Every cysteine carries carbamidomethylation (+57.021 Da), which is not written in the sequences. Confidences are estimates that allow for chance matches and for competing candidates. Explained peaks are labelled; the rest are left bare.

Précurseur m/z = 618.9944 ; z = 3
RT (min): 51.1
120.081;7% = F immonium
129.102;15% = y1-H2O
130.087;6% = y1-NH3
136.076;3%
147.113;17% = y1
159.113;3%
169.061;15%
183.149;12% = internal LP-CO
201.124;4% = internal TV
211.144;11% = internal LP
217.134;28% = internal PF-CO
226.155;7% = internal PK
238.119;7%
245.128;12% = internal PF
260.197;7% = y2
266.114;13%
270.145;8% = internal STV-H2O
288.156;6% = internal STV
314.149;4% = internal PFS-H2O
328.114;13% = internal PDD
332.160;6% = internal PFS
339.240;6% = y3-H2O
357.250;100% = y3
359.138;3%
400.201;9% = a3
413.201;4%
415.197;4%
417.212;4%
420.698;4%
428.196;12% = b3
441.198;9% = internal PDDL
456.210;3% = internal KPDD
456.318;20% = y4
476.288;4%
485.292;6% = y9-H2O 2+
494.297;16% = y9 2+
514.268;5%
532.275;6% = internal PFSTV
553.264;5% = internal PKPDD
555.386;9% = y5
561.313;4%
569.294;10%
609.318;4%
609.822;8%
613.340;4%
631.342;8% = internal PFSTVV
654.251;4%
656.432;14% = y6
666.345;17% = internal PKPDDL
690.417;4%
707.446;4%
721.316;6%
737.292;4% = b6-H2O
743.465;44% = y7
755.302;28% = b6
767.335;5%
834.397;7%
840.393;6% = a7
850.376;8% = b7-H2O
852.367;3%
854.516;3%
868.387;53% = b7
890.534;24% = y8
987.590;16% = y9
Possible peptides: {"[Acetyl]-CPKPDDLPFSTVVPLK": "99%"}
Formula: C85H135N19O25S | Monoisotopic mass: 1853.9597 Da | Explained intensity: 81% | Stretches of unproven order: C1-K3, P4-D6

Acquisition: The material is from Homo sapiens. Fragmentation was done with HCD.